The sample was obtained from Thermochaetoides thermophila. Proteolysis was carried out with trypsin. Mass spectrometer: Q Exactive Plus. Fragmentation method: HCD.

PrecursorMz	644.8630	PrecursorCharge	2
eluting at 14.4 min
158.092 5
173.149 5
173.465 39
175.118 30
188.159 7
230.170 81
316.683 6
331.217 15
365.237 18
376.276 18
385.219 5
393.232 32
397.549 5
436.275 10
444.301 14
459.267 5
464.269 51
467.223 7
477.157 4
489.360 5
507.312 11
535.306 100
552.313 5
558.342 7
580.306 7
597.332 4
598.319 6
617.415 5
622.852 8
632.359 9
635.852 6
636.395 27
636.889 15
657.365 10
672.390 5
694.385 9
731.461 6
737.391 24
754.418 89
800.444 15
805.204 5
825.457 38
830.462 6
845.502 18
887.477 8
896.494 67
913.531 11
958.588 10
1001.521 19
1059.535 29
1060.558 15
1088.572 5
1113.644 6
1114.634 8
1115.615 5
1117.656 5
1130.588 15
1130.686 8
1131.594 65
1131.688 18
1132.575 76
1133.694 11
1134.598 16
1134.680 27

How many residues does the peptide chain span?
Number of residues: 10.

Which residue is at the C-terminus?
Residue: arginine (R).

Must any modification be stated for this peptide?
Reportable modification: yes; a TMT 6/10/11-plex tag on the N-terminus.

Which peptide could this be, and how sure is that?
(+229.16)-YAAPPTGNLR
Chance of being right: 0.99

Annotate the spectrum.
y1-NH3 at 158.092, y1 at 175.118, whole tag at 230.170, a1 at 365.237, y3-NH3 at 385.219, b1 at 393.232, a2 at 436.275, y4 at 459.267, b2 at 464.269, int. PPTGN at 467.223, a3 at 507.312, b3 at 535.306, int. PPTGNL at 580.306, b4 at 632.359, prec-H2O++ at 635.852, y6 at 657.365, y7-NH3 at 737.391, y7 at 754.418, y8 at 825.457, b6 at 830.462, b7 at 887.477, y9 at 896.494, b8 at 1001.521

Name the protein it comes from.
Carboxylic ester hydrolase (CTHT_0031800, G0S4V4, Chaetomium thermophilum), residues 96 to 105.